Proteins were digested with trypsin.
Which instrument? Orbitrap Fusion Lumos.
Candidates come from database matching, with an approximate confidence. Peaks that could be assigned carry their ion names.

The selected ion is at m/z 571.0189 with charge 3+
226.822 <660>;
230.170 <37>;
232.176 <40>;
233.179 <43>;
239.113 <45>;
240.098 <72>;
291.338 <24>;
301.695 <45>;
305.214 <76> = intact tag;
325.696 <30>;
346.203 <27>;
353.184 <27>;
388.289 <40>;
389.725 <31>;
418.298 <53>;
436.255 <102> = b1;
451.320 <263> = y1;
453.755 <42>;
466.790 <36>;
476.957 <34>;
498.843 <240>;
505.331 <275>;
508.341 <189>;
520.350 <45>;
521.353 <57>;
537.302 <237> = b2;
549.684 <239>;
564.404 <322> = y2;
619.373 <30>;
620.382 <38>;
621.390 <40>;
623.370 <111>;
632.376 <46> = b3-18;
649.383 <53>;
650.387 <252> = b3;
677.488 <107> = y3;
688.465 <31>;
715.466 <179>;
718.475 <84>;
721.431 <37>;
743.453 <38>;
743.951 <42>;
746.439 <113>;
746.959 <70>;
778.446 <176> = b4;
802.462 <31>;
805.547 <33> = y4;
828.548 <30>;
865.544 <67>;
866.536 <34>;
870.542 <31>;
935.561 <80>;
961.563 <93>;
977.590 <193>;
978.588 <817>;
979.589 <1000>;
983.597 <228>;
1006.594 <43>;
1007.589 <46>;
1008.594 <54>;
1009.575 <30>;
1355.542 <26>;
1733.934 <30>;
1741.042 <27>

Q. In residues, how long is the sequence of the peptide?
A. The peptide is 9 residues long.

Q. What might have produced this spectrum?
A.
1. [TMTpro]-MTLQQQIIK[TMTpro], probability 99%

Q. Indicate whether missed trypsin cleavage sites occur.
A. No.

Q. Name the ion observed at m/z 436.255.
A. The ion observed at m/z 436.255 is b1. It represents the first residue (M), charge 1+.

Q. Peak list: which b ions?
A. b1, b2, b3 and b4.